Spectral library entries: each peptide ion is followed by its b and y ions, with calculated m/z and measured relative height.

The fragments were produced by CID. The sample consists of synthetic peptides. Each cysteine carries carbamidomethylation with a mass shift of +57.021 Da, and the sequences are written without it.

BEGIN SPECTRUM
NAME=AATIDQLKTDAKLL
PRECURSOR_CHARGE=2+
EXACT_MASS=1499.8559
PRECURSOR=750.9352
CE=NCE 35
productMz:1257.741; int:70; label:y11
productMz:1256.684; int:100; label:b12
productMz:1144.657; int:100; label:y10
productMz:1128.589; int:270; label:b11
productMz:1057.552; int:290; label:b10
productMz:1029.630; int:70; label:y9
productMz:942.525; int:40; label:b9
productMz:901.572; int:90; label:y8
productMz:841.478; int:40; label:b8
productMz:788.488; int:100; label:y7
productMz:715.417; int:70; label:y13²⁺
productMz:713.383; int:120; label:b7
productMz:685.388; int:999; label:b13²⁺
productMz:679.898; int:210; label:y12²⁺
productMz:660.393; int:80; label:y6
productMz:629.374; int:80; label:y11²⁺
productMz:600.299; int:50; label:b6
productMz:572.832; int:40; label:y10²⁺
productMz:564.798; int:40; label:b11²⁺
productMz:559.345; int:30; label:y5
productMz:529.280; int:50; label:b10²⁺
productMz:515.319; int:10; label:y9²⁺
productMz:472.240; int:50; label:b5
productMz:444.318; int:100; label:y4
productMz:373.281; int:40; label:y3
productMz:357.213; int:20; label:b4
productMz:245.186; int:20; label:y2
productMz:244.129; int:30; label:b3
END SPECTRUM

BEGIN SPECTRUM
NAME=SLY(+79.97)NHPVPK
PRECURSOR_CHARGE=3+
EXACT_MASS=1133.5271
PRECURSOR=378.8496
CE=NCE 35
productMz:695.255; int:20; label:b5
productMz:691.389; int:60; label:y6
productMz:577.346; int:10; label:y5
productMz:524.255; int:100; label:y8²⁺
productMz:494.718; int:30; label:b8²⁺
productMz:467.713; int:999; label:y7²⁺
productMz:446.192; int:30; label:b7²⁺
productMz:440.287; int:70; label:y4
productMz:348.131; int:60; label:b5²⁺
productMz:346.198; int:50; label:y6²⁺
productMz:244.166; int:100; label:y2
productMz:220.647; int:120; label:y4²⁺
productMz:201.123; int:80; label:b2
productMz:147.113; int:10; label:y1
END SPECTRUM

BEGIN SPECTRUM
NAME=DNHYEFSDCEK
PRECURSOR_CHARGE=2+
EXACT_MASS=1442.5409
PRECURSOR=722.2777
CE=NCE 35
productMz:1297.443; int:89; label:b10
productMz:1214.478; int:55; label:y9
productMz:1168.400; int:22; label:b9
productMz:1077.419; int:799; label:y8
productMz:1008.369; int:166; label:b8
productMz:914.356; int:566; label:y7
productMz:893.342; int:44; label:b7
productMz:806.310; int:111; label:b6
productMz:785.313; int:333; label:y6
productMz:664.764; int:533; label:y10²⁺
productMz:659.242; int:200; label:b5
productMz:638.245; int:222; label:y5
productMz:607.743; int:999; label:y9²⁺
productMz:551.213; int:322; label:y4
productMz:530.199; int:133; label:b4
productMz:436.186; int:200; label:y3
productMz:367.136; int:211; label:b3
productMz:276.155; int:22; label:y2
END SPECTRUM

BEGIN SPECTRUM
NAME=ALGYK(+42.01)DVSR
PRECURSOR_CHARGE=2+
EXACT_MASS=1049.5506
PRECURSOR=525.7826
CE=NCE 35
productMz:876.446; int:40; label:b8
productMz:866.437; int:999; label:y7
productMz:809.415; int:110; label:y6
productMz:789.414; int:180; label:b7
productMz:690.346; int:40; label:b6
productMz:646.352; int:410; label:y5
productMz:575.319; int:100; label:b5
productMz:490.264; int:160; label:y8²⁺
productMz:476.246; int:240; label:y4
productMz:433.722; int:979; label:y7²⁺
productMz:405.213; int:170; label:b4
productMz:395.211; int:120; label:b7²⁺
productMz:361.219; int:60; label:y3
productMz:323.680; int:40; label:y5²⁺
productMz:262.151; int:120; label:y2
productMz:242.150; int:60; label:b3
productMz:185.128; int:140; label:b2
productMz:175.119; int:30; label:y1
END SPECTRUM

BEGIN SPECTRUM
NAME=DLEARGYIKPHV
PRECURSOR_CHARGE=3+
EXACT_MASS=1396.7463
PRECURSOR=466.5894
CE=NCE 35
productMz:805.384; int:20; label:b7
productMz:642.321; int:80; label:b6
productMz:640.841; int:290; label:b11²⁺
productMz:593.377; int:30; label:y5
productMz:585.299; int:999; label:b5
productMz:520.804; int:220; label:y9²⁺
productMz:485.285; int:20; label:y8²⁺
productMz:480.293; int:20; label:y4
productMz:407.235; int:10; label:y7²⁺
productMz:358.161; int:20; label:b3
productMz:352.198; int:50; label:y3
productMz:255.145; int:10; label:y2
productMz:229.118; int:100; label:b2
END SPECTRUM

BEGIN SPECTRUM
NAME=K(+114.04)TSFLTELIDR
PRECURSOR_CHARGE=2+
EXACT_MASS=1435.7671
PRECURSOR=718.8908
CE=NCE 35
productMz:1262.663; int:130; label:b10
productMz:1194.636; int:120; label:y10
productMz:1147.636; int:130; label:b9
productMz:1093.589; int:999; label:y9
productMz:1034.552; int:130; label:b8
productMz:1006.557; int:360; label:y8
productMz:921.468; int:140; label:b7
productMz:859.488; int:450; label:y7
productMz:792.425; int:120; label:b6
productMz:746.404; int:619; label:y6
productMz:691.377; int:360; label:b5
productMz:645.357; int:250; label:y5
productMz:631.835; int:50; label:b10²⁺
productMz:597.822; int:20; label:y10²⁺
productMz:578.293; int:160; label:b4
productMz:574.322; int:30; label:b9²⁺
productMz:547.298; int:10; label:y9²⁺
productMz:517.779; int:60; label:b8²⁺
productMz:516.314; int:340; label:y4
productMz:503.782; int:20; label:y8²⁺
productMz:461.237; int:20; label:b7²⁺
productMz:431.225; int:90; label:b3
productMz:403.230; int:190; label:y3
productMz:373.706; int:10; label:y6²⁺
productMz:344.193; int:220; label:b2
productMz:290.146; int:130; label:y2
END SPECTRUM

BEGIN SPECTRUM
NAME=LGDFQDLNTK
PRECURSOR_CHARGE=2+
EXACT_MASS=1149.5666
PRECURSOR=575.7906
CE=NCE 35
productMz:1037.490; int:470; label:y9
productMz:1004.468; int:50; label:b9
productMz:980.468; int:500; label:y8
productMz:903.421; int:90; label:b8
productMz:865.441; int:549; label:y7
productMz:789.378; int:170; label:b7
productMz:718.373; int:999; label:y6
productMz:676.294; int:230; label:b6
productMz:590.314; int:899; label:y5
productMz:561.267; int:280; label:b5
productMz:519.249; int:50; label:y9²⁺
productMz:490.738; int:160; label:y8²⁺
productMz:475.287; int:390; label:y4
productMz:433.208; int:230; label:b4
productMz:362.203; int:360; label:y3
productMz:359.690; int:20; label:y6²⁺
productMz:286.140; int:350; label:b3
productMz:248.160; int:130; label:y2
productMz:171.113; int:40; label:b2
END SPECTRUM

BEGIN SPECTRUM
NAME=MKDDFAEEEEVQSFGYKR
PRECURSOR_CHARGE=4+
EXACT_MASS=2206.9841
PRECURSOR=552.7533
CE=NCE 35
productMz:966.387; int:50; label:b8
productMz:885.458; int:20; label:y7
productMz:859.905; int:20; label:y14²⁺
productMz:837.345; int:140; label:b7
productMz:786.370; int:80; label:y13²⁺
productMz:757.399; int:50; label:y6
productMz:750.852; int:589; label:y12²⁺
productMz:726.303; int:10; label:b12²⁺
productMz:708.302; int:260; label:b6
productMz:692.988; int:210; label:y17³⁺
productMz:686.331; int:999; label:y11²⁺
productMz:678.631; int:40; label:b17³⁺
productMz:670.367; int:30; label:y5
productMz:662.274; int:50; label:b11²⁺
productMz:650.290; int:20; label:y16³⁺
productMz:637.265; int:120; label:b5
productMz:621.809; int:859; label:y10²⁺
productMz:612.740; int:150; label:b10²⁺
productMz:573.606; int:40; label:y14³⁺
productMz:557.288; int:40; label:y9²⁺
productMz:524.583; int:190; label:y13³⁺
productMz:523.299; int:60; label:y4
productMz:500.904; int:150; label:y12³⁺
productMz:492.767; int:310; label:y8²⁺
productMz:490.197; int:50; label:b4
productMz:483.697; int:150; label:b8²⁺
productMz:466.277; int:10; label:y3
productMz:457.889; int:110; label:y11³⁺
productMz:443.233; int:210; label:y7²⁺
productMz:419.176; int:290; label:b7²⁺
productMz:414.875; int:60; label:y10³⁺
productMz:379.203; int:150; label:y6²⁺
productMz:371.861; int:10; label:y9³⁺
productMz:354.655; int:140; label:b6²⁺
productMz:335.687; int:20; label:y5²⁺
productMz:328.847; int:20; label:y8³⁺
productMz:319.136; int:20; label:b5²⁺
productMz:303.214; int:10; label:y2
productMz:262.153; int:20; label:y4²⁺
productMz:260.143; int:30; label:b2
END SPECTRUM